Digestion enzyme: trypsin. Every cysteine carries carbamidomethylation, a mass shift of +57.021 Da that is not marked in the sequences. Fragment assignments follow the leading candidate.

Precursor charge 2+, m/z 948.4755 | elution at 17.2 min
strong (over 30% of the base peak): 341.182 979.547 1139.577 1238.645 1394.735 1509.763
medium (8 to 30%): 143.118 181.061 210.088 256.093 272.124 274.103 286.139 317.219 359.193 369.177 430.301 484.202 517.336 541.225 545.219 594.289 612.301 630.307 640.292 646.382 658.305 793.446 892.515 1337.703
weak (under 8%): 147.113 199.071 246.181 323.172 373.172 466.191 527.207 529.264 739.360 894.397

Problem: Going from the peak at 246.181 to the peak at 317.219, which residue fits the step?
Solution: Here the gap is 71.038, a match for alanine (A) with its residue mass of 71.037.

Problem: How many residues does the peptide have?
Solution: A total of 18 residues.

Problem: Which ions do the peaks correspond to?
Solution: 147.113 is y1, 246.181 is y2, 317.219 is y3, 430.301 is y4, 517.336 is y5, 646.382 is y6, 793.446 is y7, 892.515 is y8, 979.547 is y9, 1139.577 is y10, 1238.645 is y11, 1337.703 is y12, 1394.735 is y13, 1509.763 is y14, 274.103 is b3, 658.305 is b7, 199.071 is b2-H2O, 256.093 is b3-H2O, 369.177 is b4-H2O, 484.202 is b5-H2O, 541.225 is b6-H2O, 640.292 is b7-H2O, 739.360 is b8-H2O, 630.307 is a7, 272.124 is int DGV, 286.139 is int GID, 373.172 is int SGID

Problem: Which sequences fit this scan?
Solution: {"ESGIDGVVCSVFESLAVK": "confident, 99%"}

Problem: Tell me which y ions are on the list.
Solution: y1, y2, y3, y4, y5, y6, y7, y8, y9, y10, y11, y12, y13 and y14.